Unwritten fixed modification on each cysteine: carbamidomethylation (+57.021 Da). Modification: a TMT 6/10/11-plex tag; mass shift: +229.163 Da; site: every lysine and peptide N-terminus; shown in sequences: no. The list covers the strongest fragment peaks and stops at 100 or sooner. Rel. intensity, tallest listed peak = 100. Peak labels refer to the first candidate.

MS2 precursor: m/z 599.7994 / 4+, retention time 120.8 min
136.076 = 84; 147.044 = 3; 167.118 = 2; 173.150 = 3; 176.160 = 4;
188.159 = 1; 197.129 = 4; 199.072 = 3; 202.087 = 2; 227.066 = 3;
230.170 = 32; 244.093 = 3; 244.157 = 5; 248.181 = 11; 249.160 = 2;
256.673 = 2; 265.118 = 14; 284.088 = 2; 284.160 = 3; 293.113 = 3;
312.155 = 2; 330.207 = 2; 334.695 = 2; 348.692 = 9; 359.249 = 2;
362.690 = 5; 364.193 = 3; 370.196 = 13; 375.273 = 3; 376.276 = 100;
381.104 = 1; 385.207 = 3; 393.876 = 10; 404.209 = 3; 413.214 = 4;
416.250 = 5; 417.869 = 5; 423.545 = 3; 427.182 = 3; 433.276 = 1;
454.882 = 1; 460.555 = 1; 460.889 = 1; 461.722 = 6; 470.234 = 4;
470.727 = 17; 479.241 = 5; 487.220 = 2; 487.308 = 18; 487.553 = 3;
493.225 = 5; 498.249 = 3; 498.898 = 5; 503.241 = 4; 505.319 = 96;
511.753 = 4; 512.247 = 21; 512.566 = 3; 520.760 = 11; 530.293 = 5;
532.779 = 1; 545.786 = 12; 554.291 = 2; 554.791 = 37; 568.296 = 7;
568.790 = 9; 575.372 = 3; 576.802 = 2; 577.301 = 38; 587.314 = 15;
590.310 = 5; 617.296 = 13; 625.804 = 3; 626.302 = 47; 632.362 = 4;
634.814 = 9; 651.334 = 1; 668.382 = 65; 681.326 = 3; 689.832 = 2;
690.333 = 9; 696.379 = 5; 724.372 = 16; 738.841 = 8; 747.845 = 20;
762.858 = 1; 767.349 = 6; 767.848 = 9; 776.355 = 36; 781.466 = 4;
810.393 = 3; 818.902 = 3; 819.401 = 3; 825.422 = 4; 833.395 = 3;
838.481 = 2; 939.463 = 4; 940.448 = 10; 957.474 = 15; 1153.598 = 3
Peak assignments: 376.276 y1 | 505.319 y2 | 668.382 y3 | 334.695 y3++ | 781.466 y4 | 838.481 y5 | 416.250 b1 | 530.293 b2 | 587.314 b3 | 724.372 b4 | 362.690 b4++ | 825.422 b5 | 413.214 b5++ | 940.448 b6 | 470.727 b6++ | 359.249 y1-NH3 | 487.308 y2-H2O | 244.157 y2-H2O++ | 532.779 y7-NH3++ | 404.209 b5-H2O++ | 461.722 b6-H2O++ | 696.379 a4 | 244.093 int. DQ | 265.118 int. YE-CO | 293.113 int. YE | 136.076 immonium Y | 230.170 intact tag
Candidate sequences:
1. WNGHTDM(ox)IDQDGLYEK [90%]
Molecular formula: C99[13C]8H160N24[15N]2O34S
Monoisotopic mass: 2395.1520 Da
Error: +6.9 ppm
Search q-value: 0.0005
Protein: Prenylcysteine oxidase 1 (PCYOX1, Q9UHG3)
Organism: Homo sapiens
Observed mass: 2395.168 Da
Stretches of unproven order: M7-D11

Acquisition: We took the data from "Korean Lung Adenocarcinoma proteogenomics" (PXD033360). This sample is of Homo sapiens origin. Experimental condition: material: lung tissue; clinical group: never-smoker lung adenocarcinoma without EGFR or ALK alteration; extract: tryptic peptides, high-pH reversed-phase fraction, global proteome; fraction: 8. Proteins were cut into peptides with trypsin. For these measurements the instrument was Q Exactive and fragmentation was done by HCD.